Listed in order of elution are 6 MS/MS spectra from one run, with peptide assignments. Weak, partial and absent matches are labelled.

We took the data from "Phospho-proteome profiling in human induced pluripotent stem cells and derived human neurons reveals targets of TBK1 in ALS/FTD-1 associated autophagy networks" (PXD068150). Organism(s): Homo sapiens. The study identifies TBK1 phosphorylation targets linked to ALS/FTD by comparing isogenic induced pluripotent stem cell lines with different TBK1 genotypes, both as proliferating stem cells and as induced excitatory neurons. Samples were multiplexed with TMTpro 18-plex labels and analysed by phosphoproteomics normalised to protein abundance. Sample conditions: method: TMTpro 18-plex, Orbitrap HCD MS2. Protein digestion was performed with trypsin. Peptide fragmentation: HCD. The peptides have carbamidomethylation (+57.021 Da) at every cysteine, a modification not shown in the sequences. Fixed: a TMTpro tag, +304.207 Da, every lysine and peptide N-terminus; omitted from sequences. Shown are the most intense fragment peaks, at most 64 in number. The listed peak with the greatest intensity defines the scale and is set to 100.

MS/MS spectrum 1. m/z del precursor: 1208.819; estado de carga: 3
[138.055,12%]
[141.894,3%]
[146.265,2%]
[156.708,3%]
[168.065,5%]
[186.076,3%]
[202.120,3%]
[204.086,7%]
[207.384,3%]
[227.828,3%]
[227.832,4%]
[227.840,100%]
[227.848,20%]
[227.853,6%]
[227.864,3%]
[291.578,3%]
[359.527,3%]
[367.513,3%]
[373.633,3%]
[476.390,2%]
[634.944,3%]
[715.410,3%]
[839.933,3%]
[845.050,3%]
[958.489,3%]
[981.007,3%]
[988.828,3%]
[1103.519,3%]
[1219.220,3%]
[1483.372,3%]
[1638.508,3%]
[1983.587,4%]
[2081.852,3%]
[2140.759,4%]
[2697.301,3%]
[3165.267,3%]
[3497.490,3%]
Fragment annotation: no assignments
Top hit: unidentified

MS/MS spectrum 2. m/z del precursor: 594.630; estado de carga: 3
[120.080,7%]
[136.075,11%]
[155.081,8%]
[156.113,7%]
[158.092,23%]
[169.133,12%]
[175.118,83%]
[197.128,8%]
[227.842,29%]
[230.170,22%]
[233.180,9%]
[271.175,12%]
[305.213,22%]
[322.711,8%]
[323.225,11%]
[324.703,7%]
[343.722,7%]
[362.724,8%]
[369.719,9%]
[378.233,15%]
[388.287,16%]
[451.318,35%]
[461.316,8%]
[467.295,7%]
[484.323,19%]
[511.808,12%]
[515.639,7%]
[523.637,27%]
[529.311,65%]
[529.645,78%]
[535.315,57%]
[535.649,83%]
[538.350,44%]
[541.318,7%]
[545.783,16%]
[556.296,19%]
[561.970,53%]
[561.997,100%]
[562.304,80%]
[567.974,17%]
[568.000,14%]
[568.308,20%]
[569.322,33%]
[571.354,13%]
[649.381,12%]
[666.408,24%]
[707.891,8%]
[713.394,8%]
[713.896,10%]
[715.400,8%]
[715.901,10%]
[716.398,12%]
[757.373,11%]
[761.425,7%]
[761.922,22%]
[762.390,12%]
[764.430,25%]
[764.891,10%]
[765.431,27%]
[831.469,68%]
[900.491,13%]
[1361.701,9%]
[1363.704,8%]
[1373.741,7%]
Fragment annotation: 175.118 (y1), 484.323 (y4), 571.354 (y5), 831.469 (y7), 461.316 (b1), 158.092 (y1-NH3), 271.175 (y2-NH3), 467.295 (y4-NH3), 900.491 (y8-H3PO4), 343.722 (b3-H3PO4²⁺), 561.970 (parent-H3PO4³⁺), 136.075 (immonium Y), 305.213 (whole tag), 562.304 (parent-H3PO4³⁺ M+1)
Top hit: RS[Phospho]RS[Phospho]PYSPVLR
Certainty: strong
Other contenders: n/a
Modifications: phosphorylation on S2 and phosphorylation on S4
Calculated mass: 1780.8711 Da
Intensity explained: 29%
Stretches of unproven order: S2-S4, P5-Y6, P8-L10

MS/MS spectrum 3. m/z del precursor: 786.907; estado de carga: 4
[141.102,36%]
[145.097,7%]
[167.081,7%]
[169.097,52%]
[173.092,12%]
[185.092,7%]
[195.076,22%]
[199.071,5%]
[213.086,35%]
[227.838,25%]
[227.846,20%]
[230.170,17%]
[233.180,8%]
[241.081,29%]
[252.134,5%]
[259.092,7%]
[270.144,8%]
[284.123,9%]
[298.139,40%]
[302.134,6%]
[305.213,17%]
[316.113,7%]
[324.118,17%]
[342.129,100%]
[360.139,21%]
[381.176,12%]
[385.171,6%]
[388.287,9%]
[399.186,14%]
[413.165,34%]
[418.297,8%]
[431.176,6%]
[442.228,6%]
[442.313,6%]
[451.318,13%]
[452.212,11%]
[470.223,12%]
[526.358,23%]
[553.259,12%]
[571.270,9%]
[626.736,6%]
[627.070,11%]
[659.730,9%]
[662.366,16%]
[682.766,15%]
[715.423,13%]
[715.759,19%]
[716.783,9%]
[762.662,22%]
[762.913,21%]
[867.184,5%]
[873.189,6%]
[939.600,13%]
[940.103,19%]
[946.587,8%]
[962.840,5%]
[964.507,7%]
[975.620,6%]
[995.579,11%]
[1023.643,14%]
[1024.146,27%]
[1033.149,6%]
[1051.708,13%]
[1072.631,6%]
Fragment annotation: no assignments
Top hit: unidentified

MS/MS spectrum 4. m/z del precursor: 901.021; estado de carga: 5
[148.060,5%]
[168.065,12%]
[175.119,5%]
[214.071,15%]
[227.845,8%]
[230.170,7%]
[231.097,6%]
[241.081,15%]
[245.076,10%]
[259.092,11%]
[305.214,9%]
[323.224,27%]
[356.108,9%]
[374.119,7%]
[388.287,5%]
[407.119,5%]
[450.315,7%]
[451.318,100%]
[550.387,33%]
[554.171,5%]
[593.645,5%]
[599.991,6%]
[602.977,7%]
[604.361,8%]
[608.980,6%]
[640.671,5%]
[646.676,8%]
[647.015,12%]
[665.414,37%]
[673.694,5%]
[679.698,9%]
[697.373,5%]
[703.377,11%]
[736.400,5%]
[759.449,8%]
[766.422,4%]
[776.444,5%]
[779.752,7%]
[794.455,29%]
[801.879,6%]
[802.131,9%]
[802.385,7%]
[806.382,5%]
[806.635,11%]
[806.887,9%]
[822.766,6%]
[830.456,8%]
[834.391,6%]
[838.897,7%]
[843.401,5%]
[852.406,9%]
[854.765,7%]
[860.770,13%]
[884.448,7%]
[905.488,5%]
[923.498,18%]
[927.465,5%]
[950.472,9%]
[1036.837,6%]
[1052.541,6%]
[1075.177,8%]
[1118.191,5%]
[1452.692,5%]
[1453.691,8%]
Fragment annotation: no assignments
Top hit: unidentified

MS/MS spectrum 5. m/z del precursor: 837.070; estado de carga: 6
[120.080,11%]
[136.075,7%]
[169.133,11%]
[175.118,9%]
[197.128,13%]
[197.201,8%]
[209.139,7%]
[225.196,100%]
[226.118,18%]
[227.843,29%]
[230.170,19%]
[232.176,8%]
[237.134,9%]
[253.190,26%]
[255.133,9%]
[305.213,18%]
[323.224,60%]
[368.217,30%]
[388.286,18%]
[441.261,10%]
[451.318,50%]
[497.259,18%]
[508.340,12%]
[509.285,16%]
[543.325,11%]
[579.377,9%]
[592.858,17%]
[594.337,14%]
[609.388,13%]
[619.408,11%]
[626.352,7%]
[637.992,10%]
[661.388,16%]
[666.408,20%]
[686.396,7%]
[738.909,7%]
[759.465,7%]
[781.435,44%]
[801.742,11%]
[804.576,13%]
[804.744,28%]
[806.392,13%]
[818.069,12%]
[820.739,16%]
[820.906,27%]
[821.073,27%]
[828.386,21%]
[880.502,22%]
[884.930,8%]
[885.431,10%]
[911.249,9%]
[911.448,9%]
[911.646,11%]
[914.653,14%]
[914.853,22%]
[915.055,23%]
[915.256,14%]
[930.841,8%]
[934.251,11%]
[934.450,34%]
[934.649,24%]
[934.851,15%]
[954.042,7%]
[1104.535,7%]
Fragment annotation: no assignments
Top hit: no peptide assigned

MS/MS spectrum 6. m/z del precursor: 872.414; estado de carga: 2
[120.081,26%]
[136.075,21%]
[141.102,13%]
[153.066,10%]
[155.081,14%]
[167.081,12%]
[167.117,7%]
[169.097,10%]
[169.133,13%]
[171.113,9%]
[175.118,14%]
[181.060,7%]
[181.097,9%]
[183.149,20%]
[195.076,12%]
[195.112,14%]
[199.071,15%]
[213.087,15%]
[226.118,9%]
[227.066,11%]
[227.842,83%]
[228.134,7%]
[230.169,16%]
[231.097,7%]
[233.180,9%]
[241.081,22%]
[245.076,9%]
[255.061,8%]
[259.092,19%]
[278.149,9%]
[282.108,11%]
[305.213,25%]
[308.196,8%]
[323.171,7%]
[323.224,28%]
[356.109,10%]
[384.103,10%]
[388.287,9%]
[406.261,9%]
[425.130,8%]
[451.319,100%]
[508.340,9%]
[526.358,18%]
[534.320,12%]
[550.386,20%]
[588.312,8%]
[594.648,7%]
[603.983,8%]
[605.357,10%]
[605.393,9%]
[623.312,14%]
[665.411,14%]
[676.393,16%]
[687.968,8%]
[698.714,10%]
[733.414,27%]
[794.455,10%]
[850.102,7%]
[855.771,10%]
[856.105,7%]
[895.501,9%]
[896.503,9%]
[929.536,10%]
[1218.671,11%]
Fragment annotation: no assignments
Top hit: none found